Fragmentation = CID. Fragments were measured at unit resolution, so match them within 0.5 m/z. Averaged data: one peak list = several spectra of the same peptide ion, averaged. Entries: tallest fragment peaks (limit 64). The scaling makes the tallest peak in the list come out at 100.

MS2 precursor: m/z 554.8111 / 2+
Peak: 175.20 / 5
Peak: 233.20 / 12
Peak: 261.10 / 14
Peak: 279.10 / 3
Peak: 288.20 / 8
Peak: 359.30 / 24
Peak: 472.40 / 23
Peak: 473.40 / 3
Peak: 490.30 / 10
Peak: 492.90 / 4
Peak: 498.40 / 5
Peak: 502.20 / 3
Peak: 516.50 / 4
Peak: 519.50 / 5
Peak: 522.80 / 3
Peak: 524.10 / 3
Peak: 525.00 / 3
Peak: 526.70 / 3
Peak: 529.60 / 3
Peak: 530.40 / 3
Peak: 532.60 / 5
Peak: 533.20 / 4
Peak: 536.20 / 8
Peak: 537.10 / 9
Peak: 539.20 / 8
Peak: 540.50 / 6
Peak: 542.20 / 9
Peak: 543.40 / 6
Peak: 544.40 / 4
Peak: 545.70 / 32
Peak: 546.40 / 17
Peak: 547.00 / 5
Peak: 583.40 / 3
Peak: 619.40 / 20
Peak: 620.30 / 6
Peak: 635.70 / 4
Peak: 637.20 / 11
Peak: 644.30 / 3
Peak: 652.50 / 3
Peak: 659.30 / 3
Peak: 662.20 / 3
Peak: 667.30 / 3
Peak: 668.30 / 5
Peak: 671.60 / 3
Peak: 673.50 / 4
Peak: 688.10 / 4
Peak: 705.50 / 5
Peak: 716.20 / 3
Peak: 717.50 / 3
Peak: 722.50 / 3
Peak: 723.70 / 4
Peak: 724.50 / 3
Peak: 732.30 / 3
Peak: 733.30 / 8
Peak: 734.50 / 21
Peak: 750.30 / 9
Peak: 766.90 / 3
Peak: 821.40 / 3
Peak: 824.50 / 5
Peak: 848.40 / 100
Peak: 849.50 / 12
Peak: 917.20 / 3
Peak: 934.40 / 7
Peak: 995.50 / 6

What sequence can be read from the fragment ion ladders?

For the precursor at m/z 554.8111 in charge state 2+, the neutral mass is 1107.608 Da.

y series (read from the C-terminus; start 19.018, water plus a proton):
y1 175.20: +156.18 = R
y2 288.20: +113.00 = L/I
y3 359.30: +71.10 = A
y4 472.40: +113.10 = L/I
y5 619.40: +147.00 = F
y6 734.50: +115.10 = D
y7 848.40: +113.90 = N
y8 995.50: +147.10 = F
Spacing between the final y ion and MH+: 113.11 = L/I

In the b series, reading runs from the N-terminus and begins at a proton (1.007):
b2 261.10: +260.09 = a gap that could be E + M, or F + L/I, or L/I + M(+15.99), or P + Y
b4 490.30: +229.20 = a gap that could be D + N, or K/Q + T
b5 637.20: +146.90 = F
b6 750.30: +113.10 = L/I
b7 821.40: +71.10 = A
b8 934.40: +113.00 = L/I
MH+ minus water minus the last b ion: 156.20 = R

The matched peptide reads IFNDFIALR and has a calculated mass of 1107.608 Da. The mass differences alone cannot distinguish L from I.

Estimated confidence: 0.99
Matched peaks: y1 175.20 | y2 288.20 | y3 359.30 | y4 472.40 | y5 619.40 | y6 734.50 | y7 848.40 | y8 995.50 | b2 261.10 | b4 490.30 | b5 637.20 | b6 750.30 | b7 821.40 | b8 934.40 | b6-H2O 732.30 | b6-NH3 733.30 | a2 233.20 | parent-H2O++ 545.70 | y4 isotope 473.40 | y7 isotope 849.50